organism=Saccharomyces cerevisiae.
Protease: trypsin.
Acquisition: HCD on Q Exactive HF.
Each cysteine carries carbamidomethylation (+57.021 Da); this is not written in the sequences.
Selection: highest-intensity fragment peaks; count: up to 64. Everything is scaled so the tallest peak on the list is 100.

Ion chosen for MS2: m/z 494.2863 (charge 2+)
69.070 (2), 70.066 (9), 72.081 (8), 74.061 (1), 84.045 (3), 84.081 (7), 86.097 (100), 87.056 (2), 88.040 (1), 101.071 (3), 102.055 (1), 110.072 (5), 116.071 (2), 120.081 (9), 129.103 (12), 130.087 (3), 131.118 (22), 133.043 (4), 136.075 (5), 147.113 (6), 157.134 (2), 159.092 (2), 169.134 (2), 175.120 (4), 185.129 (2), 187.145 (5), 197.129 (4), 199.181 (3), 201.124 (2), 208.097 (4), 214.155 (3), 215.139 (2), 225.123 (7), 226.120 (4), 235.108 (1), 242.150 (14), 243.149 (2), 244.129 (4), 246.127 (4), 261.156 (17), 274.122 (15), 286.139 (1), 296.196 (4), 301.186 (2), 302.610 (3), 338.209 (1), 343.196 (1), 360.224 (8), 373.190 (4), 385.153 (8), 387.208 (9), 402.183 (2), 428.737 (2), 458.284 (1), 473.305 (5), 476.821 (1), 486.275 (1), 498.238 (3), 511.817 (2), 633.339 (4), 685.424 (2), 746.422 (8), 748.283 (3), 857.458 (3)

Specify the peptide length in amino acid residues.
8 amino acid residues.

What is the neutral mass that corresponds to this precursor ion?
986.558 Da, found by subtracting 1.00728 from the m/z and multiplying the difference by 2.

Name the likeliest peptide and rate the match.
LQLCLVNK [confident, 99%]

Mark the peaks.
72.081: Imm-V | 84.045: Imm-Q-NH3 | 84.081: Imm-K-NH3 | 86.097: Imm-L/I | 87.056: Imm-N | 101.071: Imm-Q | 129.103: y1-H2O | 130.087: y1-NH3 | 133.043: Imm-C(cam) | 147.113: y1 | 214.155: a2 | 225.123: b2-NH3 | 242.150: b2 | 244.129: y2-NH3 | 246.127: internal LC-CO | 261.156: y2 | 274.122: internal LC | 338.209: b3-NH3 | 343.196: y3-NH3 | 360.224: y3 | 373.190: internal CLV | 387.208: internal LCL | 402.183: internal QLC | 473.305: y4 | 486.275: internal LCLV | 498.238: b4-NH3 | 633.339: y5 | 746.422: y6 | 857.458: y7-NH3

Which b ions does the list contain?
b2.

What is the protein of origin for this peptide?
F-box protein DAS1 (DAS1, P47005), residues 70 to 77.

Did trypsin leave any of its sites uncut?
The peptide contains none.

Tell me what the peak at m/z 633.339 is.
The ion observed at m/z 633.339 is y5. It represents the last 5 residues (CLVNK), charge 1+.